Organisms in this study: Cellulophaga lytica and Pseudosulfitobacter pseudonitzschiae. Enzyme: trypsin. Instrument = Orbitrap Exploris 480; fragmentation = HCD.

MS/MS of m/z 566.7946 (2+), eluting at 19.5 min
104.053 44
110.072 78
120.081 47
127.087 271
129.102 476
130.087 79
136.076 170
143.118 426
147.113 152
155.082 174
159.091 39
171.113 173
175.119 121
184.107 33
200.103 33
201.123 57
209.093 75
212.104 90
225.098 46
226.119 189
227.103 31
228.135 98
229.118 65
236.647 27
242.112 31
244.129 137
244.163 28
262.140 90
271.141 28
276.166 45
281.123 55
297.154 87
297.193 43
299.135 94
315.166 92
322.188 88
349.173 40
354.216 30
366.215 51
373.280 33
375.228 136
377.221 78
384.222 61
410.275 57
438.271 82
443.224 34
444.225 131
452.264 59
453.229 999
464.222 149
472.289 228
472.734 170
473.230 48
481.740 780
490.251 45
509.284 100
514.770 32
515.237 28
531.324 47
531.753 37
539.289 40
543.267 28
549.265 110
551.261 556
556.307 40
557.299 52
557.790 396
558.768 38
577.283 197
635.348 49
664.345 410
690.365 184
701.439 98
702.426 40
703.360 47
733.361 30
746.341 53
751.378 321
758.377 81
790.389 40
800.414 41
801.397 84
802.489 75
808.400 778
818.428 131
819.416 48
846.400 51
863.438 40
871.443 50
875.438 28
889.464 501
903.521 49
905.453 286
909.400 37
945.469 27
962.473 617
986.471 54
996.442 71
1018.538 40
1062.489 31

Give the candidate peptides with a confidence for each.
DKAQISDLDK
Probability: 99%

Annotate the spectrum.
{"889.464": "y8", "129.102": "y1-H2O", "557.790": "prec-H2O++", "577.283": "y5", "226.119": "b2-H2O", "690.365": "y6", "147.113": "y1", "244.129": "b2", "375.228": "y3", "818.428": "y7", "509.284": "y9++", "315.166": "b3", "262.140": "y2", "297.154": "b3-H2O", "801.397": "y7-NH3", "758.377": "b7", "130.087": "y1-NH3", "986.471": "b9", "871.443": "b8", "473.230": "y4-NH3", "490.251": "y4", "800.414": "y7-H2O", "539.289": "b5-NH3", "556.307": "b5", "443.224": "b4", "227.103": "b2-NH3"}

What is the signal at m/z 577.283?
The identity of the m/z 577.283 peak is y5: the last 5 residues (SDLDK), charge 1+.

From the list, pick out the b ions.
b2, b3, b4, b5, b7, b8 and b9.